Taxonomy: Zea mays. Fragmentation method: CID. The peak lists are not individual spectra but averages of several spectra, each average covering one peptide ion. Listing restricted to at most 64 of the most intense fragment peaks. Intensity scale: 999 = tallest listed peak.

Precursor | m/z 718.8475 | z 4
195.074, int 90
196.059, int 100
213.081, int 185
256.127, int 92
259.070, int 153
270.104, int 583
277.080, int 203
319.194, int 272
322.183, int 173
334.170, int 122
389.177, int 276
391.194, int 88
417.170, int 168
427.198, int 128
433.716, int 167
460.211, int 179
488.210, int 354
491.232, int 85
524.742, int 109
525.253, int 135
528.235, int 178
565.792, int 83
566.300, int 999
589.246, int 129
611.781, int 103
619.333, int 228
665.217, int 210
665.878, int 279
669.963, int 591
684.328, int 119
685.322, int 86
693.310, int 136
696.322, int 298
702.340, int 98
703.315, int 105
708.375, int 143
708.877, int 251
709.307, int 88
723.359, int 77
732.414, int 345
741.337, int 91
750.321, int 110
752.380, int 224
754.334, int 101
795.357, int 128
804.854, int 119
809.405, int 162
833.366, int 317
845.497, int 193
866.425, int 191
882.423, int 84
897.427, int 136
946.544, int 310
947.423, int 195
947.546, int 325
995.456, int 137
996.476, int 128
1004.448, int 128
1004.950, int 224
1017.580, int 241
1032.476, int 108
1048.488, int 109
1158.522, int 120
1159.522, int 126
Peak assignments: 427.198 -> y3 +HDR | 741.337 -> y5 +WQ | 897.427 -> y7 +GV | 996.476 -> y8 +V | 754.334 -> y12(2+) | 804.854 -> y13(2+) +T | 833.366 -> y14(2+) +G | 947.423 -> y16(2+) +DL | 1032.476 -> y18(2+) +GI | 528.235 -> b6 | 696.322 -> b8 +PA | 809.405 -> b9 +I | 866.425 -> b10 +G | 433.716 -> b10(2+) | 995.456 -> y17-17(2+) | 270.104 -> int. DGP
Hits:
  (ac)-AGKGDGPAIGIDLGTTYSC(cam)VGVWQHDR: 0.98
Molecular formula: C124H190N36O41S
Share of listed intensity explained: 25%
Bond coverage: 12 of 26
Residues whose order the peaks leave open: A1-G6, P7-A8, D12-L13, T16-C19, G21-V22, W23-Q24, H25-R27